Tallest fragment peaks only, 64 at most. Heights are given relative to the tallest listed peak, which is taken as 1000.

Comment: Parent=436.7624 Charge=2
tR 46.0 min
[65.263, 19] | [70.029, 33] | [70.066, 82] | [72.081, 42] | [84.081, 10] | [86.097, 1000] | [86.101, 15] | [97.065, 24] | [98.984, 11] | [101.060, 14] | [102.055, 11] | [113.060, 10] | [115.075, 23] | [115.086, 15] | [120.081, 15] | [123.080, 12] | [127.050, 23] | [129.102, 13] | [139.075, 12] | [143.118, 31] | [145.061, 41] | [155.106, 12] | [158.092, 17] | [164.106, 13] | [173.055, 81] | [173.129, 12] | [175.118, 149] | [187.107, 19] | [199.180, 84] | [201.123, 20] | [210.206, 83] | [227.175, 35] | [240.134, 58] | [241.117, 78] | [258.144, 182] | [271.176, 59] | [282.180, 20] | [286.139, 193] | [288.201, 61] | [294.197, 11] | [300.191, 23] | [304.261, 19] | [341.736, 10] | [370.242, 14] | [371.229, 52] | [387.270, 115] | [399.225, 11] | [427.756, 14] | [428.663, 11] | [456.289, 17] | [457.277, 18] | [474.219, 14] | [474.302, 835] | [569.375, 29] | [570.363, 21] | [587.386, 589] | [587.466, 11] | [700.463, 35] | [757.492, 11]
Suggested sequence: N(deam)GLLSVLR - 99%
Modified residues: deamidation on N1; Calculated monoisotopic mass: 871.5127 Da; Error: -2.8 ppm; Matched intensity: 85%; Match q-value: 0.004; Species: Toxoplasma gondii; Precursor neutral mass: 871.510 Da
Fragment assignments:
mz,ion
72.081,immonium V
86.097,immonium L/I
145.061,a2
158.092,y1-NH3
173.055,b2
173.129,internal LS-CO
175.118,y1
187.107,internal SV
199.180,internal LL-CO
201.123,internal LS
227.175,internal LL
258.144,a3
271.176,y2-NH3
282.180,internal LSV-H2O
286.139,b3
288.201,y2
294.197,y5^2
300.191,internal LSV
341.736,y6-H2O^2
370.242,y3-NH3
371.229,a4
387.270,y3
399.225,b4
427.756,precursor-H2O^2
456.289,y4-H2O
457.277,y4-NH3
474.302,y4
569.375,y5-H2O
570.363,y5-NH3
587.386,y5
700.463,y6
757.492,y7

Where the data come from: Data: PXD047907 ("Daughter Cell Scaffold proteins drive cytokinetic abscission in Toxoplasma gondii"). The sample material stems from Toxoplasma gondii GT1. Proteins were digested with trypsin. Data acquired on Q Exactive.